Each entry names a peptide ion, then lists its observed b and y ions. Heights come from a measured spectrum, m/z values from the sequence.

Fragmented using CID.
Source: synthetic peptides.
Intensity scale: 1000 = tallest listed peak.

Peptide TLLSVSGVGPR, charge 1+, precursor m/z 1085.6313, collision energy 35
329.193; 101 y3
415.255; 51 b4
428.262; 316 y4
485.283; 747 y5
514.324; 101 b5
572.315; 646 y6
601.356; 63 b6
658.377; 367 b7
671.383; 962 y7
757.445; 240 b8
758.416; 797 y8
814.467; 165 b9
871.500; 1000 y9
911.520; 240 b10
984.584; 405 y10

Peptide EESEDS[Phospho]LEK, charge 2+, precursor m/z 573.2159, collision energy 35
259.092; 60 b2
276.155; 140 y2
346.124; 10 b3
389.239; 60 y3
400.657; 60 y6^2
444.173; 430 y7^2
475.167; 90 b4
508.695; 60 y8^2
556.238; 1000 y4
590.194; 30 b5
671.265; 580 y5
757.192; 20 b6
800.307; 70 y6
870.276; 30 b7
887.339; 240 y7
999.319; 80 b8
1016.382; 120 y8

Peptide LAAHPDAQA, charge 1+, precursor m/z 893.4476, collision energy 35
393.224; 580 b4
490.277; 50 b5
501.230; 580 y5
605.304; 320 b6
638.289; 220 y6
676.341; 340 b7
709.326; 270 y7
780.363; 30 y8
804.400; 1000 b8

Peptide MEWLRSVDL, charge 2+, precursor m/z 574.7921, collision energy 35
247.129; 80 y2
261.090; 80 b2
433.229; 20 y4
444.751; 80 y7^2
447.170; 40 b3
451.731; 20 b7^2
509.272; 1000 y8^2
560.254; 40 b4
589.330; 60 y5
702.414; 50 y6
716.355; 40 b5
803.387; 10 b6
888.494; 200 y7
902.455; 200 b7
1017.536; 70 y8

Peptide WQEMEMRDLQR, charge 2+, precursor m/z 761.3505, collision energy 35
303.178; 30 y2
315.145; 60 b2
409.719; 130 y6^2
416.262; 600 y3
444.188; 60 b3
474.240; 30 y7^2
496.210; 20 b7^2
531.289; 130 y4
539.760; 280 y8^2
575.228; 30 b4
604.282; 100 y9^2
610.265; 10 b9^2
668.311; 60 y10^2
674.295; 40 b10^2
687.390; 50 y5
704.271; 30 b5
818.430; 140 y6
947.473; 20 y7
991.412; 90 b7
1078.513; 10 y8
1106.439; 1000 b8
1207.556; 20 y9
1219.523; 70 b9
1347.582; 290 b10

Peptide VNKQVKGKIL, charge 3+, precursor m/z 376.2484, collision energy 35
132.102; 100 y1
214.119; 100 b2
245.186; 60 y2
279.702; 50 y5^2
285.174; 20 b5^2
329.237; 30 y6^2
342.214; 20 b3
349.221; 40 b6^2
393.266; 40 y7^2
430.302; 220 y4
441.780; 210 b8^2
457.313; 890 y8^2
470.272; 30 b4
498.322; 400 b9^2
514.335; 1000 y9^2
558.397; 40 y5
569.341; 40 b5
657.466; 20 y6
697.436; 10 b6
785.524; 30 y7